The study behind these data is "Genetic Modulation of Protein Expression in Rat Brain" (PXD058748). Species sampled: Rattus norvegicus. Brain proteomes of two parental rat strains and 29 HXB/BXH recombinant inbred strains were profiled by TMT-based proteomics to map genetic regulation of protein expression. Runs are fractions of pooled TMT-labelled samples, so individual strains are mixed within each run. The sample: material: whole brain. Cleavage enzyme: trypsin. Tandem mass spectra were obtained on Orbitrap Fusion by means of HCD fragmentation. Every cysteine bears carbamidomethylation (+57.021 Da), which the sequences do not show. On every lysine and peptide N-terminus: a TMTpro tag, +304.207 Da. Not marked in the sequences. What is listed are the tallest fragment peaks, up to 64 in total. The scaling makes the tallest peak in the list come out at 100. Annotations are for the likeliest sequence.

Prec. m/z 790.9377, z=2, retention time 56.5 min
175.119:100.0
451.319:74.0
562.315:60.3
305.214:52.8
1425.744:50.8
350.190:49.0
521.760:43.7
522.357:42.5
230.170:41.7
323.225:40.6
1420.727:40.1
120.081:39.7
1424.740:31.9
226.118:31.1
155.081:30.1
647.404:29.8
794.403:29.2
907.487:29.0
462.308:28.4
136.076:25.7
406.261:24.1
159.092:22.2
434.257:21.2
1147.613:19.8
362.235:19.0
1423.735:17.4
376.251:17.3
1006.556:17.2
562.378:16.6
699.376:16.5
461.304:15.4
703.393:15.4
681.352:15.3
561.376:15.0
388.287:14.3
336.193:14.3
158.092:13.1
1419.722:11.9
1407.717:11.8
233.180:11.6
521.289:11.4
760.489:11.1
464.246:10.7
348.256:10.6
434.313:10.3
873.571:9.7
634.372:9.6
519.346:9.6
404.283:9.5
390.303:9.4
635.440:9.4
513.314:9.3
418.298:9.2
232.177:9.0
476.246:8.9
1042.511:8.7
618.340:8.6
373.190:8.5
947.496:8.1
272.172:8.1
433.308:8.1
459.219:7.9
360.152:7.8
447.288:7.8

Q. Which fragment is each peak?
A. 175.119 is y1+, 476.246 is y4+, 947.496 is y8+, 1147.613 is y10+, 434.257 is b1+, 521.289 is b2+, 634.372 is b3+, 794.403 is b4+, 907.487 is b5+, 1006.556 is b6+, 158.092 is y1-NH3+, 360.152 is y3-NH3+, 459.219 is y4-NH3+, 406.261 is a1+, 373.190 is CLV internal, 305.214 is cleaved tag

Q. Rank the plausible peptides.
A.
1. ESLCLVVVSDR (confident, 99%)

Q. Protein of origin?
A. Serine/threonine-protein kinase 11-interacting protein (Stk11ip, A0A8I6AVQ2), residues 853 to 863; it is shared, with other genes numbering 1.

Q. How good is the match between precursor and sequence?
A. The calculated m/z equals 790.9355; accordingly, the error equals +2.8 ppm.